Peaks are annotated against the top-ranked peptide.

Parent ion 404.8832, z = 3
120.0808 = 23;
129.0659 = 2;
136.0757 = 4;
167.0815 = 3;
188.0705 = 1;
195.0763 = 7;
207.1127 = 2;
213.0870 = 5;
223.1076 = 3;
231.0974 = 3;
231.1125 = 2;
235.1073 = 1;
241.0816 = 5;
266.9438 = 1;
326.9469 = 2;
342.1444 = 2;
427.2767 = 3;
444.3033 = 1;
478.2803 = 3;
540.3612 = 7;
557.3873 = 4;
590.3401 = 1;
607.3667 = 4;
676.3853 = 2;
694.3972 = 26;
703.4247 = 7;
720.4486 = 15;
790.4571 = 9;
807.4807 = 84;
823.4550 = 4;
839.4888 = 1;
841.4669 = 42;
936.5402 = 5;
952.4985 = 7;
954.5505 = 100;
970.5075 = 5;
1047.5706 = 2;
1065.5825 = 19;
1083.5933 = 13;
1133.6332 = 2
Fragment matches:
444.3033 y3
557.3873 y4
720.4486 y5
807.4807 y6
954.5505 y7
1083.5933 y8
427.2767 y3-NH3
540.3612 y4-NH3
703.4247 y5-NH3
790.4571 y6-NH3
936.5402 y7-H2O
1065.5825 y8-H2O
241.0816 b2-H2O
231.0974 a2
207.1127 FS-CO internal
235.1073 FS internal
120.0808 imm(F)
136.0757 imm(Y)
Possible sequences:
#1 EEFSYIRRL - almost certain, 99%
Chemical formula: C55H85N15O16
Precursor mass error: -1.7 ppm
Cleavages seen: 6 of 8
Measured neutral mass: 1211.628 Da
Residues the ladder does not order: R7-L9

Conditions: Sample from Homo sapiens. The sample: strain: C8166; material: T cell line cells; treatment: uninfected; extract: HLA class I-bound peptides (W6/32 immunoprecipitation). No protease was added before measurement. Spectra were acquired on Orbitrap Fusion Lumos.